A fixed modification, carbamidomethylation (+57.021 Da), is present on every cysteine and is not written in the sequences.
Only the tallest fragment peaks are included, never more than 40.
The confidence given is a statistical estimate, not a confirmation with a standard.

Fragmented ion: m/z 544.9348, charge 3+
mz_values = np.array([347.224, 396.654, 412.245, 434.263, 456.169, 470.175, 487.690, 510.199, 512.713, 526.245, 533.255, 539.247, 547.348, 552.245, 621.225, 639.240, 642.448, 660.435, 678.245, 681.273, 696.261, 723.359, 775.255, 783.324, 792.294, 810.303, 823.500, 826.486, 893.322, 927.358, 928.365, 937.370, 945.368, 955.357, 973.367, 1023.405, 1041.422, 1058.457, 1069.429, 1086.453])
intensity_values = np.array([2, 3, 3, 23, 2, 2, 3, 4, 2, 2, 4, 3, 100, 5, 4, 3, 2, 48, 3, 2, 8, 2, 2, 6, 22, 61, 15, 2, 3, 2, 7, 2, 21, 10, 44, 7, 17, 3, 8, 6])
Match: EEHNEGNYIISLSK (confidence 99%)
Elemental formula: C70H109N19O26; Precursor error: +2.1 ppm; Share of listed intensity explained: 83%; Bond coverage: 7 of 13; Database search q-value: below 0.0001
Peaks accounted for: 434.263 is y4+; 547.348 is y5+; 660.435 is y6+; 823.500 is y7+; 412.245 is y7++; 510.199 is b4+; 639.240 is b5+; 696.261 is b6+; 810.303 is b7+; 973.367 is b8+; 1086.453 is b9+; 621.225 is b5-H2O+; 678.245 is b6-H2O+; 792.294 is b7-H2O+; 396.654 is b7-H2O++; 955.357 is b8-H2O+; 1069.429 is b9-NH3+; 945.368 is a8+; 1058.457 is a9+

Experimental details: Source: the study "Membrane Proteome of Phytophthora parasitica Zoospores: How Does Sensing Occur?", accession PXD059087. The sample material stems from Phytophthora nicotianae. The sample: material: zoospore flagella membrane fraction; time: zoospore stage; medium: V8 liquid medium, then 2% water agar for 7 days, zoospores released in water; extract: membrane-enriched (Mem-PER), SDS-PAGE gel band in-gel tryptic digest. Protein digestion was performed with trypsin. For these measurements the instrument was timsTOF Pro.